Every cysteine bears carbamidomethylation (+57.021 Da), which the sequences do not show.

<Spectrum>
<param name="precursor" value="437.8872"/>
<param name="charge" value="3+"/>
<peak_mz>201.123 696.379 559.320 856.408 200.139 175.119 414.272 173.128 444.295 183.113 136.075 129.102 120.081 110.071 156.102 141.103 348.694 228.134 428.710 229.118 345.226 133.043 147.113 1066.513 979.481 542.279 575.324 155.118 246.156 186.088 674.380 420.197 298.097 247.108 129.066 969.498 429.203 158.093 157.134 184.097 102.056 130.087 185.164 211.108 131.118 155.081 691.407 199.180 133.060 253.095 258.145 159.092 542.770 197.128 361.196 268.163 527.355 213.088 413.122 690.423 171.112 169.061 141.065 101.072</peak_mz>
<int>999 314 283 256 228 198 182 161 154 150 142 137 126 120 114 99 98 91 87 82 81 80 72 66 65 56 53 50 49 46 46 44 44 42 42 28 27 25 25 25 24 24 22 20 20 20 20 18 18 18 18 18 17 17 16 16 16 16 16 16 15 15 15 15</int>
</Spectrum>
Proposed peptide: DINLCHDVVAR
Reliability: near certain, 99%
Modifications: only the fixed ones | Theoretical neutral mass: 1310.6401 Da | Share of listed intensity explained: 64% | Bond coverage: 9 of 10 | Taxon: Verticillium dahliae | Stretches of unproven order: D1-I2
What each peak is: a2 at 201.123, y6 at 696.379, y5 at 559.320, y7 at 856.408, internal-IN-CO at 200.139, y1 at 175.119, y4 at 444.295, imm H at 110.071, y6 2+ at 348.694, internal-IN at 228.134, y7 2+ at 428.710, b2 at 229.118, y3 at 345.226, imm C(cam) at 133.043, b9 at 1066.513, y9 2+ at 542.279, y2 at 246.156, y7-NH3 2+ at 420.197, internal-CH at 298.097, y8 at 969.498, y1-NH3 at 158.093, b2-H2O at 211.108, internal-HD at 253.095, internal-CHD at 413.122, internal-VA at 171.112

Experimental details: Origin (species): Verticillium dahliae JR2. Recorded for this sample: strain: JR2; material: mycelium; medium: potato dextrose medium; time: 72 h growth; extract: GFP-Trap affinity pull-down. Enzyme used for proteolysis: trypsin. MS instrument: Q Exactive HF. Fragments with a clear isotope pattern were recalculated as singly charged ions.